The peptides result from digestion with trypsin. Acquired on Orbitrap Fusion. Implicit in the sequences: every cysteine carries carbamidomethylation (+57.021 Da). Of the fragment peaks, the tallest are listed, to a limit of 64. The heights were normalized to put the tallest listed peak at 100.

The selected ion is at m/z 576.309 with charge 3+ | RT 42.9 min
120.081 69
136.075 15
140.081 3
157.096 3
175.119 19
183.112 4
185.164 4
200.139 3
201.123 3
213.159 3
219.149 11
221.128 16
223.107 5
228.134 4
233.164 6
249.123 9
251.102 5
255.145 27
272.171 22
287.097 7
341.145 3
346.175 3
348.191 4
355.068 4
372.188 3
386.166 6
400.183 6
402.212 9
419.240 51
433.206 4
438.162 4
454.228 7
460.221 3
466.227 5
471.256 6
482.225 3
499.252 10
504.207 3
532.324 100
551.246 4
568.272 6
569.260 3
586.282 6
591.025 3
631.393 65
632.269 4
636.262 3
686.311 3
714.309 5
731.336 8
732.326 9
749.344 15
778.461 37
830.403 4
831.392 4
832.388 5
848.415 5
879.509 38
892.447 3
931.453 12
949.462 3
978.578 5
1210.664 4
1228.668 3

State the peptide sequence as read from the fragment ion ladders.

A precursor at m/z 576.309 with charge 3+ means a neutral mass of 1725.905 Da.

y-ion ladder, read starting at the C-terminus, from H2O plus a proton (19.018):
y1 175.119: +156.101 = R
y2 272.171: +97.052 = P
y3 419.240: +147.069 = F
y4 532.324: +113.084 = L/I
y5 631.393: +99.069 = V
y6 778.461: +147.068 = F
y7 879.509: +101.048 = T
y8 978.578: +99.069 = V
y10 1228.668: +250.090 = a gap that could be S + Y
How far from the last y ion to MH+? 498.24 = an unresolved gap

The b series goes from the N-terminus, and its starting value is a proton (1.007):
b? 157.096: +156.089 = a gap that could be R, or G + V
b? 386.166: +229.070 = a gap that could be D + N
b? 499.252: +113.086 = L/I
b? 586.282: +87.030 = S
b? 749.344: +163.062 = Y
b? 848.415: +99.071 = V
b? 949.462: +101.047 = T

Sequence with mass gaps: [156.089 Da][229.070 Da]LSYVTFVLFPR. L stands for leucine or isoleucine, which have the same mass.

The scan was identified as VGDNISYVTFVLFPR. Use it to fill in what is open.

VG weighs 156.090, for the gap of 156.089.
DN weighs 229.070, for the gap of 229.070.
The peptide's calculated mass is 1725.909 Da.

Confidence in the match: 99%
Labelled peaks: y(4)+ = 532.324; imm. F = 120.081; y(5)+ = 631.393; y(3)+ = 419.240; y(7)+ = 879.509; y(6)+ = 778.461; y(2)-NH3+ = 255.145; y(2)+ = 272.171; y(1)+ = 175.119; internal-TF-CO = 221.128; imm. Y = 136.075; b(7)+ = 749.344; b(9)-H2O+ = 931.453; b(5)+ = 499.252; b(7)-NH3+ = 732.326; internal-TF = 249.123; y(3)-NH3+ = 402.212; b(7)-H2O+ = 731.336; internal-GDN = 287.097; b(6)-H2O+ = 568.272; a(5)+ = 471.256; internal-GDNI = 400.183; b(4)+ = 386.166; b(6)+ = 586.282; y(8)+ = 978.578; b(8)+ = 848.415; internal-SY = 251.102; internal-SY-CO = 223.107; internal-VL-CO = 185.164; internal-VTF = 348.191; internal-NI = 228.134; b(8)-H2O+ = 830.403; b(8)-NH3+ = 831.392; internal-IS-H2O = 183.112; y(10)-H2O+ = 1210.664; y(10)+ = 1228.668; internal-NI-CO = 200.139; b(5)-NH3+ = 482.225; b(6)-NH3+ = 569.260; internal-VL = 213.159; internal-IS = 201.123; b(9)+ = 949.462; b(2)+ = 157.096